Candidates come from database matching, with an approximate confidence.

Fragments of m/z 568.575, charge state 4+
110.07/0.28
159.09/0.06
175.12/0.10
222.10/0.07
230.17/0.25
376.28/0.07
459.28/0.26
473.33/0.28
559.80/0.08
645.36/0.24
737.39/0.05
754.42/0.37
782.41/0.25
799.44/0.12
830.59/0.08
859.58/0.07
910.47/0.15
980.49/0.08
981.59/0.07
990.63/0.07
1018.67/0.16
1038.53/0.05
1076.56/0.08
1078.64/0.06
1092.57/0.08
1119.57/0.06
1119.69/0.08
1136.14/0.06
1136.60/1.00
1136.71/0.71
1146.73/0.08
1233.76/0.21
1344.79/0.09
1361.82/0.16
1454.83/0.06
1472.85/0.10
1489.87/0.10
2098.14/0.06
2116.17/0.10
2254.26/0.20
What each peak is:
mz,ion
376.28,y1 +K(+229.16)
473.33,y2 +P
830.59,y3 +K(+229.16)
1018.67,y5 +ST
1146.73,y6 +Q
1233.76,y7 +S
1361.82,y8 +Q
1489.87,y9 +Q
459.28,b2 +(+229.16)-TQ
645.36,b3 +W
782.41,b4 +H
910.47,b5 +Q
1038.53,b6 +Q
1344.79,y8-NH3
1472.85,y9-NH3
754.42,a4
1136.14,prec(2+)
110.07,imm H
159.09,imm W
230.17,cleaved tag
Peptide candidates:
1. (+229.16)-TQWHQQSQSTK(+229.16)PK(+229.16) (prob. 0.99)
Formula: C92[13C]12H166N25[15N]3O28
Matched intensity: 51%
Bond coverage: 10 of 12
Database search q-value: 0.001
Source protein: Palladin (PALLD, Q8WX93)
Precursor neutral mass: 2270.271 Da
Order taken from the database: T1-Q2, S9-T10

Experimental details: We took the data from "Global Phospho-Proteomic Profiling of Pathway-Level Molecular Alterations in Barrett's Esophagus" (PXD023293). The sample material stems from Homo sapiens. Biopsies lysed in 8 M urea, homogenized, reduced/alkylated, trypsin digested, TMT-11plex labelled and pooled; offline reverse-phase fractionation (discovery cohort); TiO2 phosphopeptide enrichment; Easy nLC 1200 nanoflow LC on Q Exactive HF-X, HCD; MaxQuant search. Experimental condition: material: esophageal biopsy; multiplexed: Barrett's esophagus, paired adjacent normal and non-Barrett's control biopsies. The enzyme used for digestion was trypsin. Data were collected on Q Exactive HF-X. These are deconvoluted peaks, so an ion of higher charge, the precursor included, can appear at its 1+ m/z.